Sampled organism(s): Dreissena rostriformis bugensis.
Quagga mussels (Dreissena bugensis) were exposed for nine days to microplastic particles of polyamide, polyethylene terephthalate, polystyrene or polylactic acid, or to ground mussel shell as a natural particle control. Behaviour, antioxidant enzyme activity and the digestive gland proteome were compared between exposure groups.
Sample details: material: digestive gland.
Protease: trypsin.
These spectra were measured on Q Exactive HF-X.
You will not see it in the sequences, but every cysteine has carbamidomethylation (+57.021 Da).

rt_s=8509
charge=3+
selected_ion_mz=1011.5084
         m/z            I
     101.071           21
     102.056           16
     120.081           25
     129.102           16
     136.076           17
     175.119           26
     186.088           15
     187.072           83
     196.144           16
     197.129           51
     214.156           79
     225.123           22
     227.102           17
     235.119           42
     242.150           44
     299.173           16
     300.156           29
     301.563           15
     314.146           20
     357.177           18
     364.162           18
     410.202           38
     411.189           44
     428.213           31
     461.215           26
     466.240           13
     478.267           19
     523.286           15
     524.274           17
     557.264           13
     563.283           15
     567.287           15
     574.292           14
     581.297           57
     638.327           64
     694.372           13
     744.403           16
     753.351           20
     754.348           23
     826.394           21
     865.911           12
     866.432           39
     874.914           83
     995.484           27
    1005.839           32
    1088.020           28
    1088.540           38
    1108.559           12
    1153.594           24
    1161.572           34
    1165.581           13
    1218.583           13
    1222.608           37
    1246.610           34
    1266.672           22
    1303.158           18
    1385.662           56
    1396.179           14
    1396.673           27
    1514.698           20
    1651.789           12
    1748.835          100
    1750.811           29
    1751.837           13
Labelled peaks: 101.071: a1; 102.056: imm(E); 120.081: imm(F); 136.076: imm(Y); 175.119: y1; 186.088: int. GQ; 187.072: int. GE; 214.156: a2; 225.123: b2-NH3; 235.119: int. PH; 242.150: b2; 299.173: b3; 300.156: int. LGE; 314.146: int. GQQ; 357.177: int. GELG; 364.162: int. PHE; 410.202: b4-H2O; 411.189: b4-NH3; 428.213: b4; 461.215: int. FGQQ; 466.240: y4; 523.286: b5-H2O; 524.274: b5-NH3; 567.287: y5; 574.292: y11-H2O²⁺; 581.297: b6-NH3; 638.327: y6; 694.372: b7-NH3; 753.351: y7; 826.394: y15²⁺; 865.911: y16-H2O²⁺; 866.432: y8; 874.914: y16²⁺; 995.484: y9; 1005.839: parent-NH3³⁺; 1088.020: y20²⁺; 1108.559: y10; 1153.594: b11-H2O; 1161.572: y21²⁺; 1165.581: y11; 1222.608: y12; 1246.610: y23²⁺; 1266.672: b12-H2O; 1303.158: y24²⁺; 1385.662: y13; 1396.179: y26²⁺; 1396.673: y26²⁺ M+1; 1514.698: y14; 1651.789: y15; 1748.835: y16
Match: QLGELGLFGQQIPHEYGGLELDATGYAR
Confidence: confident, 99%
Other candidates: -
Chemical formula: C136H206N36O43
Calculated mass: 3031.5039 Da
Share of listed intensity explained: 84%
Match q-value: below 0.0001
Protein match: Acyl-CoA dehydrogenase (DPMN_117821, A0A9D4GGF1)
Protein positions: 50-77
Order taken from the database: Q1-L2, G6-L7, G9-I12, G25-A27